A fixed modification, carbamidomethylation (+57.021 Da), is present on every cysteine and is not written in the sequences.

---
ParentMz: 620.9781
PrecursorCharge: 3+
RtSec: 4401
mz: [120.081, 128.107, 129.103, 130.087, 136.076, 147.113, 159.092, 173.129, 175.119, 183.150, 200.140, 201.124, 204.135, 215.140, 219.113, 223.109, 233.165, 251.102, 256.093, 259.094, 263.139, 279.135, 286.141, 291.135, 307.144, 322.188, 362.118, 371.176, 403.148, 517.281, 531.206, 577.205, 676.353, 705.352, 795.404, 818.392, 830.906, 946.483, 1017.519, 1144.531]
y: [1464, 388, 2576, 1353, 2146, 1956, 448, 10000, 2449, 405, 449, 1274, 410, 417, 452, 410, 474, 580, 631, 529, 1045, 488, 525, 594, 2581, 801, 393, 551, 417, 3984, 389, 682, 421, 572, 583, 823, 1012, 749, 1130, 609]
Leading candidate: SLGSEEQIAKWDPLCK (0.90)
Molecular formula: C81H129N21O27S
Calculated mass: 1859.9087 Da
Precursor mass error: +2.0 ppm
Protein match: Peroxisomal acyl-coenzyme A oxidase 2 (ACOX2, Q99424)
Location: 128-143
Protein's organism: Homo sapiens
Observed mass: 1859.912 Da
Residues whose order the peaks leave open: S1-L2, G3-I8, W11-D12, P13-L14
Peak labels:
ion	m/z
a2	173.129
y4	517.281
y2	307.144
y1-H2O	129.103
y1	147.113
y1-NH3	130.087
b2	201.124
y8	1017.519
y14(2+)	830.906
y6	818.392
y7	946.483
internal PLC	371.176
internal EE	259.094
internal AK	200.140
immonium W	159.092
internal GSEE	403.148

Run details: This sample is of Homo sapiens origin. Recorded for this sample: clinical group: histologically normal; time: fetal; material: liver; extract: basic reversed-phase peptide fractionation; method: basic reversed-phase fractionation, LTQ Orbitrap Elite; fraction: 05. Proteins were digested with trypsin. Ion dissociation was performed by HCD.